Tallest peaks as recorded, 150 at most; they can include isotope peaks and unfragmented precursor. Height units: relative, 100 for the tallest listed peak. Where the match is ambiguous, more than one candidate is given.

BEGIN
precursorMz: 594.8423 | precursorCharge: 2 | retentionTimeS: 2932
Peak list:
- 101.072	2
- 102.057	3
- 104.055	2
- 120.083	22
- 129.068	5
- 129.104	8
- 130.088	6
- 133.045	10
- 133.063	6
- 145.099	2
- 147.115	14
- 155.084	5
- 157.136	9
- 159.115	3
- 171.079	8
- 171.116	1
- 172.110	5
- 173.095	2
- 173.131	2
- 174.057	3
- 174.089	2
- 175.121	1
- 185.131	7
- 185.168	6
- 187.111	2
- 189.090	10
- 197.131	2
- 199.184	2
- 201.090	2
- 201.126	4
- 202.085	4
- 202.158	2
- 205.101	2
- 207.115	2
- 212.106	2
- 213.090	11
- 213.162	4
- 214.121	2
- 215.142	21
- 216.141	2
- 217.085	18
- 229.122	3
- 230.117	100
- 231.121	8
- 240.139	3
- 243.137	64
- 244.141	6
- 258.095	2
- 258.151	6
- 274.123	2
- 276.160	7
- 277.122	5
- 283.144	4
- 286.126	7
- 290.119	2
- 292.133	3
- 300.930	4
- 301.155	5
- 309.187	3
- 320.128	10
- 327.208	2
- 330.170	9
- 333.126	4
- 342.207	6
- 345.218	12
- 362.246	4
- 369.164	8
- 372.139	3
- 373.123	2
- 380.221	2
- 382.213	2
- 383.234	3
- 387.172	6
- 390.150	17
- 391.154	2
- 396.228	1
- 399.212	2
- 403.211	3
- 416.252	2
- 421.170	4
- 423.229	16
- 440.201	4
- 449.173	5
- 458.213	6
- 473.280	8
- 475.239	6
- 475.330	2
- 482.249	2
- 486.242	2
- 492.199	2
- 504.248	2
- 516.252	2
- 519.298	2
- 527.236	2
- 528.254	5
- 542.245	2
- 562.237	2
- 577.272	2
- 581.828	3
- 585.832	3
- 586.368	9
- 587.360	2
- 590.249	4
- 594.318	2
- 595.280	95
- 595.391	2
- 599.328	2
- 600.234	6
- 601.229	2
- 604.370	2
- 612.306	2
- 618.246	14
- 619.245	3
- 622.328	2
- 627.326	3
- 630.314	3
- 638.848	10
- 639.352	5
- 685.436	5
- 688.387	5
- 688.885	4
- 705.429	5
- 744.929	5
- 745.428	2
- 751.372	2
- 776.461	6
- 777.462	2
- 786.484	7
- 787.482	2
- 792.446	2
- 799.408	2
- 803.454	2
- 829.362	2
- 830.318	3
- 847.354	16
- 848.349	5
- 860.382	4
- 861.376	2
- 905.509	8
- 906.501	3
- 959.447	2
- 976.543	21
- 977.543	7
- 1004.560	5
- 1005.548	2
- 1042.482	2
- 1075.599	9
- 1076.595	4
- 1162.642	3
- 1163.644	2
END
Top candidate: IAW[Dioxidation]TVLGAPTK 40%; or anything else 60%
Ions assigned:
  129.104 y1-18
  130.088 y1-17
  147.115 y1
  157.136 a2
  185.131 b2
  327.208 y3-18
  345.218 y3
  403.211 b3
  416.252 y4
  473.280 y5
  486.242 b4-18
  504.248 b4
  585.832 parent-18^2
  586.368 y6
  685.436 y7
  786.484 y8
  787.482 y8+i
  1004.560 y9
  1075.599 y10
  1076.595 y10+i

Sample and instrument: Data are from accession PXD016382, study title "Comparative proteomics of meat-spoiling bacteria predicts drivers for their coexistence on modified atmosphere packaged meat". Proteins were digested with trypsin. How were the spectra acquired? On Q Exactive HF-X, using HCD.